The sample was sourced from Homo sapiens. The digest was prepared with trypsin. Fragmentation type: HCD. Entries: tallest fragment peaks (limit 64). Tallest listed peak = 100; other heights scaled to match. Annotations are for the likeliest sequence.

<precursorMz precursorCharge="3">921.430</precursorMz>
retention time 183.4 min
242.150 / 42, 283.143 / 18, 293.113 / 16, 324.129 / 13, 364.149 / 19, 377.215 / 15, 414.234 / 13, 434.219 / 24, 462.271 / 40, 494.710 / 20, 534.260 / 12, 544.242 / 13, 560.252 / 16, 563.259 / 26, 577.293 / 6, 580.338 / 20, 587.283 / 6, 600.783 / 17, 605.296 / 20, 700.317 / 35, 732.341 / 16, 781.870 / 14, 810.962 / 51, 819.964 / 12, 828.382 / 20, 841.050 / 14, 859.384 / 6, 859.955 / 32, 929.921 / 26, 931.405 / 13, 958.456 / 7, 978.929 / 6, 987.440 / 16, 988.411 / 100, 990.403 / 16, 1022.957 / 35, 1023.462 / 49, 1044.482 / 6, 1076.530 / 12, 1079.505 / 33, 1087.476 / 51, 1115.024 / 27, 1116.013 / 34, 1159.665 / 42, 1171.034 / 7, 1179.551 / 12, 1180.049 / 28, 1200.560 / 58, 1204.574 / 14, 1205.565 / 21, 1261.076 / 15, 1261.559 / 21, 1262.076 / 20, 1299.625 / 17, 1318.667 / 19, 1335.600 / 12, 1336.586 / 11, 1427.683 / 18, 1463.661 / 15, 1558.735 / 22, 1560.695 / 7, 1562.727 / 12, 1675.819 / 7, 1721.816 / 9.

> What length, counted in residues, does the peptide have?
Length: 23 residues.

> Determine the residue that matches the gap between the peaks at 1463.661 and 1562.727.
Here the gap is 99.066, a match for valine (V) with its residue mass of 99.068.

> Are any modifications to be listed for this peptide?
Yes, the peptide has carbamidomethylation on C17 and carbamidomethylation on C21.

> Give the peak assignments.
y3 +C(cam)VR 434.219; y4 +E 563.259; y5 +H 700.317; y6 +Q 828.382; y7 +C(cam) 988.411; y7++ 494.710; y8 +V 1087.476; y8++ 544.242; y9 +L 1200.560; y9++ 600.783; y10 +V 1299.625; y11 +Q 1427.683; y12 +M 1558.735; y13 +Y 1721.816; y14++ +H 929.921; y15++ +D 987.440; y16++ +A 1022.957; y17++ +I 1079.505; y18++ +A 1115.024; y19++ +E 1179.551; y20++ +Y 1261.076; y20+++ 841.050; b3 +AGL 242.150; b5 +YE 534.260; b6 +A 605.296; b11 1204.574; b12 +M 1335.600; b13 +Q 1463.661; b13++ 732.341; b14 +V 1562.727; b14++ 781.870; b15 +L 1675.819; y15-NH3++ 978.929; y19-NH3++ 1171.034; b6-H2O 587.283; b18-NH3++ 1023.462; internal YE 293.113; internal ADH 324.129; internal YEA 364.149; y19++ isotope 1180.049

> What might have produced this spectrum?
{"AGLYEAIADHYMQVLVC(cam)QHEC(cam)VR": "near certain, 99%"}